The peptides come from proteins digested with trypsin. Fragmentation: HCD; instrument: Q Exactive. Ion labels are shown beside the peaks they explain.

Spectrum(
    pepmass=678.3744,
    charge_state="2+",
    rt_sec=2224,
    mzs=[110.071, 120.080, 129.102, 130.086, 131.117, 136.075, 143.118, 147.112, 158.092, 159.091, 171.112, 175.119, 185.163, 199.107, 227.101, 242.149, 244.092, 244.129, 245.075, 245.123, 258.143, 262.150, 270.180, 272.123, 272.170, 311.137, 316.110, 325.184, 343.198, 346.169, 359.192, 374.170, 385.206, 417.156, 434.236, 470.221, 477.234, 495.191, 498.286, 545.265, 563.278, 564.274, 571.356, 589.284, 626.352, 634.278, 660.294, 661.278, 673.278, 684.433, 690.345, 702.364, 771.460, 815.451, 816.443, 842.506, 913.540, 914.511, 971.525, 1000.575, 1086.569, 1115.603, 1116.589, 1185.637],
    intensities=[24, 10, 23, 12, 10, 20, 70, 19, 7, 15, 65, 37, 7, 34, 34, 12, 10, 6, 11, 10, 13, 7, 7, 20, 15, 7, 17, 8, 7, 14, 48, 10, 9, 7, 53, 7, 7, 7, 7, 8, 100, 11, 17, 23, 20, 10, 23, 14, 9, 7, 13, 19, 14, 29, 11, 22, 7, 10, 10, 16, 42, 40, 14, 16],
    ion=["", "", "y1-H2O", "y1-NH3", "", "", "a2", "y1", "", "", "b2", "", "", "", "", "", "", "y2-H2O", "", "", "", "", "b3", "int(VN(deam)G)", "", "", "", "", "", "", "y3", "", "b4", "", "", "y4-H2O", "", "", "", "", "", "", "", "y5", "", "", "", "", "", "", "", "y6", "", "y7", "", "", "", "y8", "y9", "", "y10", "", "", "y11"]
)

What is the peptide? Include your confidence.
1) AVVN(deam)GVIITEPDK	99%

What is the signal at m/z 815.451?
m/z 815.451 corresponds to y7, i.e. the last 7 residues (IITEPDK), charge 1+.